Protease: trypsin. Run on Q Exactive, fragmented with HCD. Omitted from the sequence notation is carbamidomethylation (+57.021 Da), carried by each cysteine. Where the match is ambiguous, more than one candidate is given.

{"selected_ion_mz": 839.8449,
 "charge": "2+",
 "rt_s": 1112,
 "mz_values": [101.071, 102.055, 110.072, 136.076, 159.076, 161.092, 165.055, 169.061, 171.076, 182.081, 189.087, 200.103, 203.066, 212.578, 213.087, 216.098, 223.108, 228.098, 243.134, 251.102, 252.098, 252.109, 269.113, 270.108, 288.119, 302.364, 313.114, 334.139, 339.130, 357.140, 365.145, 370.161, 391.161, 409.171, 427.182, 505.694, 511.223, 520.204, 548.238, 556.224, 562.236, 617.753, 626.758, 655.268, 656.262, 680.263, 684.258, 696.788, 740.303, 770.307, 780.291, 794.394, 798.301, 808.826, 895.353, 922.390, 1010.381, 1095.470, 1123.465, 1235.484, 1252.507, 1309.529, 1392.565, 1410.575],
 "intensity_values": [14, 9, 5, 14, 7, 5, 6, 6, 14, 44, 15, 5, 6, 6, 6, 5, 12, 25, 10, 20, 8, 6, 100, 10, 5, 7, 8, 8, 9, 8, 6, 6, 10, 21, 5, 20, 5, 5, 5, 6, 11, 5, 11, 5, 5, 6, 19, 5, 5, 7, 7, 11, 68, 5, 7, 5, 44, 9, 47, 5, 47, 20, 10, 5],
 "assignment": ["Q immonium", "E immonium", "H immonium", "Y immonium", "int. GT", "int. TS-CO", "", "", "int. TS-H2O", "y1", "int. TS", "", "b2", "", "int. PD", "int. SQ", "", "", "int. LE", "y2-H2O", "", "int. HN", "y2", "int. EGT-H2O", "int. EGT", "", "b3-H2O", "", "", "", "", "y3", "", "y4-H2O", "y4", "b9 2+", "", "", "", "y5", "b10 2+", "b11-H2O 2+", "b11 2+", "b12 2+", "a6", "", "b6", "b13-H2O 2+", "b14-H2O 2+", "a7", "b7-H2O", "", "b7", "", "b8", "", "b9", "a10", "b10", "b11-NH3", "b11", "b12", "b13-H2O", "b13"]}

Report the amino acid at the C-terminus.
Y (tyrosine).

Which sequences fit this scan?
DSQSEHNPDLEGTSY [99%]

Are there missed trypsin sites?
No missed cleavages.

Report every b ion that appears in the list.
b2, b6, b7, b8, b9, b10, b11, b12 and b13.

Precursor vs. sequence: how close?
The m/z calculates to 839.8450, so the error is -0.1 ppm.